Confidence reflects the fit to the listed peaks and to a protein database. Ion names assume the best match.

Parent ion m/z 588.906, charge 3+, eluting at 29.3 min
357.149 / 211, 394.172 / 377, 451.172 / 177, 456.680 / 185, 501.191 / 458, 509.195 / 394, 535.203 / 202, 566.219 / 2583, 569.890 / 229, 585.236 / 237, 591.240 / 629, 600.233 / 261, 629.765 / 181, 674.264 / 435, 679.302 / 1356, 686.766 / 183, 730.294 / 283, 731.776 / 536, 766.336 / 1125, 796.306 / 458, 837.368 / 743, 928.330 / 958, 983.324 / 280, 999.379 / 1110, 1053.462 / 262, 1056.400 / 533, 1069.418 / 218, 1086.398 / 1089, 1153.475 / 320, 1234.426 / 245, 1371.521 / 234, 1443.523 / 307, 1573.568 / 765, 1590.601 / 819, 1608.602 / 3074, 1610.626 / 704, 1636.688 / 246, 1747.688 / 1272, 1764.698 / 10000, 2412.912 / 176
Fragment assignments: prec = 1764.70, y14 = 1608.60, y5 = 566.22, y6 = 679.30, y7 = 766.34, b9 = 999.38, b10 = 1086.40, b8 = 928.33, y14-H2O = 1590.60, y8 = 837.37, y4 = 509.20, y3 = 394.17, y13-H2O = 1443.52, y11 = 1234.43, b13 = 1371.52
Sequence: GVFNLQSEASLGDSC(+57.02)K plus an iron(III) ion in place of three protons (+52.911 Da), site not determined
Posterior probability: 90%
From protein: Uncharacterized protein (PDIGIT_LOCUS11428, A0A9W4XRT3) | Protein's organism: Periconia digitata | Neutral mass: 1763.696 Da

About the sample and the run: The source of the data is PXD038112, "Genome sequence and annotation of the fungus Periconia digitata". Sample species: Periconia digitata. Recorded for this sample: strain: Y3 (CNCM I-4278); material: mycelium. Protein digestion was performed with trypsin. Instrument | timsTOF Pro.